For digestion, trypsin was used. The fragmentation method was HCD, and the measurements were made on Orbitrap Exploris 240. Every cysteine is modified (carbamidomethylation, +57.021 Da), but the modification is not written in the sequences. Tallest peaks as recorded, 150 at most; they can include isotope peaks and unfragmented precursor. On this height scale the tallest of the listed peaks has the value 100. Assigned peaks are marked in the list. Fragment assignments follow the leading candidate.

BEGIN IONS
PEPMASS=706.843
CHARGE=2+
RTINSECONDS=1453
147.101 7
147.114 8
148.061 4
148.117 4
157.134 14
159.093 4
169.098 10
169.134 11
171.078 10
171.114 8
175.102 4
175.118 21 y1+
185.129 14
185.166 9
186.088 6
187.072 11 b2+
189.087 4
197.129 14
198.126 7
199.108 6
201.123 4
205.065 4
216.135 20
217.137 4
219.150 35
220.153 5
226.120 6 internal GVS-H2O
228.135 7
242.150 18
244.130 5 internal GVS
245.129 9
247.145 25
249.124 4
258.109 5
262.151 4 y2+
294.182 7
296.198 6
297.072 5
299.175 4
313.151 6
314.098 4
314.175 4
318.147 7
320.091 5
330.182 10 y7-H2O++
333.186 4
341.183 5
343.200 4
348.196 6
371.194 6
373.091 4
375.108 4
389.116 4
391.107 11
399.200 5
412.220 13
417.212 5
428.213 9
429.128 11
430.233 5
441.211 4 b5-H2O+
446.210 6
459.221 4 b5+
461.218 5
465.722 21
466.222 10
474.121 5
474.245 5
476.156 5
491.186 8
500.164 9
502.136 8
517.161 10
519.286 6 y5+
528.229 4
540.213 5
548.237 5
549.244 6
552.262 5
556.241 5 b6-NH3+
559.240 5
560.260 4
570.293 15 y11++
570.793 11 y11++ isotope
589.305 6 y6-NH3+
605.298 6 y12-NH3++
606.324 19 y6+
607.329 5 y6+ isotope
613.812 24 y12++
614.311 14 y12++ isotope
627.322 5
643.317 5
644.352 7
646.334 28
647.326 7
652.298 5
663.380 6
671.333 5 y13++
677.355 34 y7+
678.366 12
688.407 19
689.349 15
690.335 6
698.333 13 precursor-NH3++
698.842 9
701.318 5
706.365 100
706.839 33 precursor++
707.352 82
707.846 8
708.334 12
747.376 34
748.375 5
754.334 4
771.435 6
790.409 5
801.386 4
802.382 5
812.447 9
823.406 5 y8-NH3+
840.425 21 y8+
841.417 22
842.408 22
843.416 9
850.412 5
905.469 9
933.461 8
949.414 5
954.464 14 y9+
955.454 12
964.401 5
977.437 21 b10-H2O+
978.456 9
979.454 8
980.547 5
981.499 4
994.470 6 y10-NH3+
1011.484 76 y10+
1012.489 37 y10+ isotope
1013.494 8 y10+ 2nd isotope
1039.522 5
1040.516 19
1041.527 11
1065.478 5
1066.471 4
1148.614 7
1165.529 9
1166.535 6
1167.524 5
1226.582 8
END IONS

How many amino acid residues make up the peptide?
Residues: 14.

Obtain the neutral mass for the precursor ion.
Multiplying (m/z − 1.00728) by 2 gives a neutral mass of 1411.671 Da.

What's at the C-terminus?
That is arginine (R).

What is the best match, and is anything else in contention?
{"ADSKGNYASTGVSR": "99%"}

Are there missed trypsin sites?
1; cleavage was missed after K4.

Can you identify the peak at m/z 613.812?
The peak at m/z 613.812 comes from y12++, that is, the last 12 residues (SKGNYASTGVSR), charge 2+.